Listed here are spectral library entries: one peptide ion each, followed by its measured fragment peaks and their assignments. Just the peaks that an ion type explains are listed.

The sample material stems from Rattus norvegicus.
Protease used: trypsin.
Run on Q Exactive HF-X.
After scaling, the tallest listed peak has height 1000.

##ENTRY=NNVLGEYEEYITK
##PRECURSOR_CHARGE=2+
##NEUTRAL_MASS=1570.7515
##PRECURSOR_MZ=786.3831
201.100 | 74 (a2); 212.070 | 259 (b2-NH3); 213.160 | 57 (internal VL); 215.140 | 59 (internal IT); 229.090 | 1000 (b2);
248.160 | 110 (y2); 293.110 | 81 (internal EY); 310.150 | 27 (b3-H2O); 311.130 | 162 (b3-NH3); 328.160 | 626 (b3);
361.240 | 78 (y3); 524.310 | 128 (y4); 585.220 | 38 (internal YEEY); 653.350 | 85 (y5); 782.390 | 50 (y6);
945.450 | 80 (y7); 1074.510 | 41 (y8); 1131.520 | 287 (y9); 1244.600 | 209 (y10); 1343.690 | 33 (y11)
END
Probability: 99%

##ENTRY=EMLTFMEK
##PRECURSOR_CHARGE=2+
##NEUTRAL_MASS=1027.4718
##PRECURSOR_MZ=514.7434
215.140 | 214 (internal LT); 233.090 | 623 (a2); 243.080 | 148 (b2-H2O); 249.120 | 366 (internal TF); 258.140 | 606 (y2-H2O);
261.090 | 404 (b2); 276.160 | 442 (y2); 356.160 | 117 (b3-H2O); 380.160 | 109 (internal TFM); 407.190 | 674 (y3);
457.210 | 137 (b4-H2O); 536.250 | 104 (y4-H2O); 554.260 | 697 (y4); 655.310 | 1000 (y5); 750.390 | 77 (y6-H2O);
768.390 | 446 (y6)
END
Probability: 99%

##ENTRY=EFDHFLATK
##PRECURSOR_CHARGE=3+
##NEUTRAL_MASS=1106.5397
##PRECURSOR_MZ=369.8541
230.150 | 208 (y2-H2O); 248.160 | 682 (y2); 249.120 | 56 (a2); 259.110 | 87 (b2-H2O); 261.160 | 95 (internal FL);
319.200 | 753 (y3); 358.710 | 297 (y6++); 363.850 | 65 (precursor-H2O+++); 400.160 | 493 (internal FDH); 407.210 | 144 (y7-H2O++);
414.270 | 40 (y4-H2O); 416.220 | 238 (y7++); 432.280 | 186 (y4); 489.750 | 46 (y8++); 511.190 | 1000 (b4-H2O);
529.210 | 38 (b4); 547.230 | 44 (internal FDHF); 579.350 | 331 (y5); 658.260 | 305 (b5-H2O)
END
Probability: 99%

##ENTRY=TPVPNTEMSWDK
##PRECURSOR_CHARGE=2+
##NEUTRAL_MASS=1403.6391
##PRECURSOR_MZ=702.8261
244.130 | 26 (y2-H2O); 262.140 | 120 (y2); 280.160 | 101 (b3-H2O); 294.180 | 26 (internal PVP); 295.140 | 32 (internal PNT-H2O);
298.180 | 340 (b3); 313.150 | 63 (internal PNT); 442.190 | 116 (internal PNTE); 448.220 | 65 (y3); 535.250 | 186 (y4);
545.240 | 93 (y9-H2O++); 545.730 | 107 (y9-NH3++); 554.240 | 329 (y9++); 603.770 | 27 (y10++); 660.260 | 64 (internal PNTEMS);
666.290 | 135 (y5); 693.830 | 29 (precursor-H2O++); 795.330 | 52 (y6); 896.380 | 128 (y7); 1010.420 | 169 (y8);
1089.460 | 55 (y9-H2O); 1090.460 | 62 (y9-NH3); 1107.480 | 1000 (y9); 1206.550 | 99 (y10)
END
Probability: 99%